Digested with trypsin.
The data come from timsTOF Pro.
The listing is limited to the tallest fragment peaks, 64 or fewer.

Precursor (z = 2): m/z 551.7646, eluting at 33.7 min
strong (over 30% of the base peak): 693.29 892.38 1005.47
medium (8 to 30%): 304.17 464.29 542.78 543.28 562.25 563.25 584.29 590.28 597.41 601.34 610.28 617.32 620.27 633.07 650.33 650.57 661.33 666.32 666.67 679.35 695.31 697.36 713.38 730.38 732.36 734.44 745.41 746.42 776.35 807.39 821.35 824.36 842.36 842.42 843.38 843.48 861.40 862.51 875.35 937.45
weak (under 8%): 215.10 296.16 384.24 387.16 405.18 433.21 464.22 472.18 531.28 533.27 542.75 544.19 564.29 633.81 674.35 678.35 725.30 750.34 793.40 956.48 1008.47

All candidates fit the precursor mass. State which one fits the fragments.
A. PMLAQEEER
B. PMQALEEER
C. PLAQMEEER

C
Counting the matched b and y ions gives 4 for A, 4 for B and 7 for C.

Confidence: near certain
Ions assigned:
| m/z | ion |
|---|---|
| 304.17 | y2 |
| 433.21 | y3 |
| 542.75 | precursor-H2O++ |
| 562.25 | y4 |
| 693.29 | y5 |
| 821.35 | y6 |
| 875.35 | y7-NH3 |
| 892.38 | y7 |
| 1005.47 | y8 |